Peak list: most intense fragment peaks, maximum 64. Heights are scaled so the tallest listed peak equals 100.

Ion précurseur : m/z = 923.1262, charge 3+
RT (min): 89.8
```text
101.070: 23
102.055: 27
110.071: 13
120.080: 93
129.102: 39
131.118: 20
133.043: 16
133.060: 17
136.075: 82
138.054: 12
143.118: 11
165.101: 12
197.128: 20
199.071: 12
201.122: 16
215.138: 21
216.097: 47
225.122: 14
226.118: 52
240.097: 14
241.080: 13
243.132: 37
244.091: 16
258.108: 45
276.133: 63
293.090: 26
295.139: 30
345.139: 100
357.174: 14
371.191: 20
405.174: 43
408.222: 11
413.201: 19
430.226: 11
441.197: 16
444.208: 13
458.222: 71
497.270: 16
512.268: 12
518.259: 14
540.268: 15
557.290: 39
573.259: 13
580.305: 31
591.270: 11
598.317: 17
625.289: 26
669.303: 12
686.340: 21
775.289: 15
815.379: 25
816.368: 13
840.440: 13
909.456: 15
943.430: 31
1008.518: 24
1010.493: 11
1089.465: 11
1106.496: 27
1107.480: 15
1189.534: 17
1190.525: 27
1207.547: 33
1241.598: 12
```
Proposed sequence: TNEIVEEQYTPQSLATLESVFQEL-[Amidated]
Confidence in the match: very likely
PTMs: amidation on the C-terminus
Theoretical neutral mass: 2766.3600 Da
Explained intensity: 73%
Cleavages seen: 10 of 23
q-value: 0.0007
Residues the ladder does not order: T1-N2, P11-E23
Ion assignments: 131.118 = y1; 216.097 = b2; 345.139 = b3; 458.222 = b4; 557.290 = b5; 686.340 = b6; 815.379 = b7; 943.430 = b8; 1106.496 = b9; 1207.547 = b10; 371.191 = y3-17; 518.259 = y4-17; 199.071 = b2-17; 441.197 = b4-17; 540.268 = b5-17; 669.303 = b6-17; 1089.465 = b9-17; 1189.534 = b10-18; 1190.525 = b10-17; 430.226 = a4; 197.128 = internal TL-18; 201.122 = internal SL; 215.138 = internal TL; 225.122 = internal EI-18; 226.118 = internal PQ; 240.097 = internal EQ-18; 243.132 = internal EI; 244.091 = internal NE; 258.108 = internal EQ; 276.133 = internal FQ; 357.174 = internal NEI; 405.174 = internal FQE; 497.270 = internal PQSLA; 598.317 = internal PQSLAT; 101.070 = imm Q; 102.055 = imm E; 120.080 = imm F; 136.075 = imm Y

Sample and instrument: Species in the dataset: Homo sapiens and Mus musculus. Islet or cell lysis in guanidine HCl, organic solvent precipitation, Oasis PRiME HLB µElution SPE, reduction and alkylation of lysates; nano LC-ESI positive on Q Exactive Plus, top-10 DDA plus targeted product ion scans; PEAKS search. No protease was added before measurement.